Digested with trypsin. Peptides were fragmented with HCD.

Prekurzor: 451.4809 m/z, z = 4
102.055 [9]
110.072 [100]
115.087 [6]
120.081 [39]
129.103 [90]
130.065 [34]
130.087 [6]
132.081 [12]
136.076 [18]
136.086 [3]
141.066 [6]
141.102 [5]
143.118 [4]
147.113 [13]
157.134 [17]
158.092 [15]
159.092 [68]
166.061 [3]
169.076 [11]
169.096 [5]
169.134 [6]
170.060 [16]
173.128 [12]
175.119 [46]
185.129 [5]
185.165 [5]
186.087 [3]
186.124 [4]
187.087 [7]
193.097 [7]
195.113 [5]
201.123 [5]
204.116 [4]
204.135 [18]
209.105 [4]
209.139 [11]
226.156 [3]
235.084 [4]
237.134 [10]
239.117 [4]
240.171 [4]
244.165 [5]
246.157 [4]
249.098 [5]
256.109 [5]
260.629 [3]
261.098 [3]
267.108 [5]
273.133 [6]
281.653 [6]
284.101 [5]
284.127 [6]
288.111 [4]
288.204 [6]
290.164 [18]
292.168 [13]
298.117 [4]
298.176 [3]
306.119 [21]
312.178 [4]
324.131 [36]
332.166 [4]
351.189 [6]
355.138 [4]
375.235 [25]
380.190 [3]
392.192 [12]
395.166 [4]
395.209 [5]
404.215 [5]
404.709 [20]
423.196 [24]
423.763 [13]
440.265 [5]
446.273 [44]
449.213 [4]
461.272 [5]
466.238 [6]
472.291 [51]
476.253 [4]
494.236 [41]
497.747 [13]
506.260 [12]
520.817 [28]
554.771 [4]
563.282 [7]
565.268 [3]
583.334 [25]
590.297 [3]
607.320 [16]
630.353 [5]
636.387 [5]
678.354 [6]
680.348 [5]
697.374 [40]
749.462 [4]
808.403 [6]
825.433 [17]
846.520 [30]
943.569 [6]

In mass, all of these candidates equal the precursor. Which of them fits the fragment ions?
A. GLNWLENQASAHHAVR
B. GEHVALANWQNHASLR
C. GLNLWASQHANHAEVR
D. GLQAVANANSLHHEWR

Answer B: GEHVALANWQNHASLR.

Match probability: 99%
Annotation: 102.055 imm(E), 110.072 imm(H), 157.134 int(AL-CO), 158.092 y1-NH3, 159.092 imm(W), 173.128 int(SL-CO), 175.119 y1, 185.129 int(AL), 186.087 int(AN), 195.113 y5+++, 201.123 int(SL), 209.105 int(HA), 209.139 int(HV-CO), 237.134 int(HV), 249.098 int(EH-H2O), 267.108 int(EH), 288.204 y2, 292.168 y5++, 306.119 b3-H2O, 324.131 b3, 375.235 y3, 404.215 y7-H2O++, 404.709 y7-NH3++, 423.196 b4, 446.273 y4, 466.238 a5, 494.236 b5, 497.747 y8-NH3++, 506.260 y8++, 554.771 y9-NH3++, 563.282 y9++, 583.334 y5, 607.320 b6, 678.354 b7, 680.348 y6-NH3, 697.374 y6, 808.403 y7-NH3, 825.433 y7